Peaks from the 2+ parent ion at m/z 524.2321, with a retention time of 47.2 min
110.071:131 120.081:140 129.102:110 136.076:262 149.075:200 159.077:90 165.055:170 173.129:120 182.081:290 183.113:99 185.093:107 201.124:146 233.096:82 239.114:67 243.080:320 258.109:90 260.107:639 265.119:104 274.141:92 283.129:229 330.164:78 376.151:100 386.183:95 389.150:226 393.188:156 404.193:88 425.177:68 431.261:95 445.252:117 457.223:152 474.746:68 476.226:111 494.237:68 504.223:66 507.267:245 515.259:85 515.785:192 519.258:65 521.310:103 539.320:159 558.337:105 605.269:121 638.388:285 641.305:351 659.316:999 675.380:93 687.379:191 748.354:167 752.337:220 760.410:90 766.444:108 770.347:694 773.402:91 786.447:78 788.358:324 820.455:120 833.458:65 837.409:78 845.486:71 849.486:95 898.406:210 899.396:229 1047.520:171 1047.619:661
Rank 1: MQEPSAHTF
Reliability: probable
Mods: none | Elemental formula: C45H66N12O15S | Theoretical neutral mass: 1046.4491 Da | Precursor mass error: +0.5 ppm | Bond coverage: 3 of 8 | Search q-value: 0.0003 | Order taken from the database: M1-Q2, P4-A6, H7-F9
Interpreted peaks:
- 404.193: y3
- 659.316: y6
- 330.164: y6^2+
- 788.358: y7
- 260.107: b2
- 389.150: b3
- 386.183: y3-18
- 457.223: y4-18
- 641.305: y6-18
- 770.347: y7-18
- 898.406: y8-18
- 899.396: y8-17
- 243.080: b2-17
- 159.077: internal SA
- 185.093: internal PS
- 239.114: internal HT
- 258.109: internal QE
- 393.188: internal PSAH
- 494.237: internal PSAHT
- 110.071: immonium H
- 120.081: immonium F

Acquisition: The sample derives from Homo sapiens. Sample details: material: primary tumor tissue (colon); clinical group: colorectal adenocarcinoma; extract: HLA class I peptides (W6/32 immunoprecipitation). No protease digestion was performed before the peptides were measured. The mass spectrometer used for acquisition was Orbitrap Ascend.